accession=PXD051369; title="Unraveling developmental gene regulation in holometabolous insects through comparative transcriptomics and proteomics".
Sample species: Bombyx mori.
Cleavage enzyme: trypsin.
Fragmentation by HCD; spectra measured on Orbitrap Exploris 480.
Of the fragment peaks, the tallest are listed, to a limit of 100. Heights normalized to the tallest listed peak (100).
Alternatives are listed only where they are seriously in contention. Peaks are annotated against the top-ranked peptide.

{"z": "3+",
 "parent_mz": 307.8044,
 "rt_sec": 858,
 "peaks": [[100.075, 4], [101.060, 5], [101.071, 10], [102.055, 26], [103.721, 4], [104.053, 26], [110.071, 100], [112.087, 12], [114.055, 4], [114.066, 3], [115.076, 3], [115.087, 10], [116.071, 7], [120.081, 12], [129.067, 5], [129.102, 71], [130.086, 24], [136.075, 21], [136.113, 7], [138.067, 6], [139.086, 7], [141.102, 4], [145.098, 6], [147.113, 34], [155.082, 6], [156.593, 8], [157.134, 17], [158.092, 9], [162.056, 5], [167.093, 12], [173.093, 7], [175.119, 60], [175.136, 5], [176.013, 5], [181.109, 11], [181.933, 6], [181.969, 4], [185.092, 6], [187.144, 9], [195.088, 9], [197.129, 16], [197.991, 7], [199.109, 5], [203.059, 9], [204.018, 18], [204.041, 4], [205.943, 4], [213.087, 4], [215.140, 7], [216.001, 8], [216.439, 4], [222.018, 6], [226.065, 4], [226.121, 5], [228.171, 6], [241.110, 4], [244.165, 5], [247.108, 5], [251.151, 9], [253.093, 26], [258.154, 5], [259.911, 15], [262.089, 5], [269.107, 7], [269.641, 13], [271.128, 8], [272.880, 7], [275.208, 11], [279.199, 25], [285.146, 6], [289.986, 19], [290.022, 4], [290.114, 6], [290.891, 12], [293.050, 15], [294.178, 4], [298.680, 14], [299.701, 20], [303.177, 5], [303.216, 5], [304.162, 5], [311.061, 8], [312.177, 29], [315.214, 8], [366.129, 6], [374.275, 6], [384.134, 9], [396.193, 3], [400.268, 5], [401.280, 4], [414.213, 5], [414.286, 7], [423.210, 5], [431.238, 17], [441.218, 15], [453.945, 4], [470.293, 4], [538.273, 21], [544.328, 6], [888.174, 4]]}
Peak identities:
175.119 y1 +R
312.177 y2 +H
156.593 y2++
441.218 y3 +E
538.273 y4 +P
269.641 y4++
269.107 b2 +MH
384.134 b3 +D
158.092 y1-NH3
423.210 y3-H2O
241.110 a2
102.055 imm E
104.053 imm M
110.071 imm H
112.087 imm R-NH3
Peptide call: MHDPEHR
Reliability: 95%
Also possible: none in contention
Elemental formula: C37H56N14O12S
Error: -1.0 ppm
Share of listed intensity explained: 31%
Order not shown by the fragments: M1-H2